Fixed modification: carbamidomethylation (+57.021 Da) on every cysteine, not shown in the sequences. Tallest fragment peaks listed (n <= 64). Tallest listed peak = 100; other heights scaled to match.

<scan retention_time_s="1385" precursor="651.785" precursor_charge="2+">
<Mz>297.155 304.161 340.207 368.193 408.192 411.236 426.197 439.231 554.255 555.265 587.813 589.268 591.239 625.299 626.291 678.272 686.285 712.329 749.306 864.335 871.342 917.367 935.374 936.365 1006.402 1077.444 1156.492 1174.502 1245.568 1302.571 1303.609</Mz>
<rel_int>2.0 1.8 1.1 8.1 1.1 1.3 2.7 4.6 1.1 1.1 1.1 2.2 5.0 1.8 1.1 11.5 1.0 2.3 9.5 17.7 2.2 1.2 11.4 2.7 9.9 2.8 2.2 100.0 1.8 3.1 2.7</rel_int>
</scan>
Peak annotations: 1174.502 y12 | 864.335 y8 | 678.272 y6 | 935.374 y9 | 1006.402 y10 | 749.306 y7 | 368.193 b5 | 591.239 y5 | 439.231 b6 | 1077.444 y11 | 426.197 internal-PAAAD | 712.329 b9 | 1156.492 y12-H2O | 297.155 b4 | 304.161 y2 | 625.299 b8 | 411.236 a6 | 917.367 y9-H2O | 554.255 b7
Rank 1: GAPAAADASGDDER
Match probability: 0.99
Close rivals: none
PTMs: none
Molecular formula: C50H79N17O24
Matched intensity: 90%
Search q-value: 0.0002

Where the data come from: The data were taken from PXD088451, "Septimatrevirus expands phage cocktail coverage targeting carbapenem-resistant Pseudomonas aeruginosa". Proteins extracted in SDT buffer at 95°C, FASP digestion with trypsin, peptides extracted with formic acid/acetonitrile into PEG-preloaded vials; nanoLC (RSLC, 2-column, 108 min) DDA on timsTOF HT. The protease used was trypsin. Mass spectrometer used: timsTOF HT.